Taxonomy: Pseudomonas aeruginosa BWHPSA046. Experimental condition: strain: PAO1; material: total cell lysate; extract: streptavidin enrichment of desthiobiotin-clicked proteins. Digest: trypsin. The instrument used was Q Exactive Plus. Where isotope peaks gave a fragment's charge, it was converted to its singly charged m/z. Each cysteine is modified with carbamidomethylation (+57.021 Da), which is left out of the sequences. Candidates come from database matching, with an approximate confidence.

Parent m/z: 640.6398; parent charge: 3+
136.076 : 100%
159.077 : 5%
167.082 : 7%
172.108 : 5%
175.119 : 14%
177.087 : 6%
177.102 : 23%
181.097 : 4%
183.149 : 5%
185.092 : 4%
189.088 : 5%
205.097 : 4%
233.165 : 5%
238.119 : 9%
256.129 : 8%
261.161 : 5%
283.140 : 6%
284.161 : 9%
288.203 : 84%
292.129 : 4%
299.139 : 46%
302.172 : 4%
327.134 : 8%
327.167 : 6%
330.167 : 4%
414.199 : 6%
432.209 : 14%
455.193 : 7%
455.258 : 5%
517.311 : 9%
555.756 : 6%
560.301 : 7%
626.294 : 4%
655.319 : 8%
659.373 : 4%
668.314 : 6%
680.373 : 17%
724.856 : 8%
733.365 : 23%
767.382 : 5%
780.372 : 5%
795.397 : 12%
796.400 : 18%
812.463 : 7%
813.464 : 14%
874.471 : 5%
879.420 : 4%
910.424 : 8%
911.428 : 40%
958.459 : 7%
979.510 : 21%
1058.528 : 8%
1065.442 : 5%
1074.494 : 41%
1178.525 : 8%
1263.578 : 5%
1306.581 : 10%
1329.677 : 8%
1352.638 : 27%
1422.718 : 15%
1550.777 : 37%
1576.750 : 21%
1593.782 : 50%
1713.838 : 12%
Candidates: {"YYQIAK[+43.0058]CFRDEDLR": "35%"}
Precursor neutral mass: 1918.898 Da
What each peak is:
| m/z | ion |
|---|---|
| 175.119 | y1 +R |
| 288.203 | y2 +L |
| 555.756 | y8 2+ |
| 1352.638 | y10 +AK[+43.0058] |
| 733.365 | y11 2+ +I |
| 1593.782 | y12 +Q |
| 327.134 | b2 +YY |
| 455.193 | b3 +Q |
| 668.314 | y10-NH3 2+ |
| 724.856 | y11-NH3 2+ |
| 1576.750 | y12-NH3 |
| 299.139 | a2 |
| 292.129 | internal YQ |
| 136.076 | imm(Y) |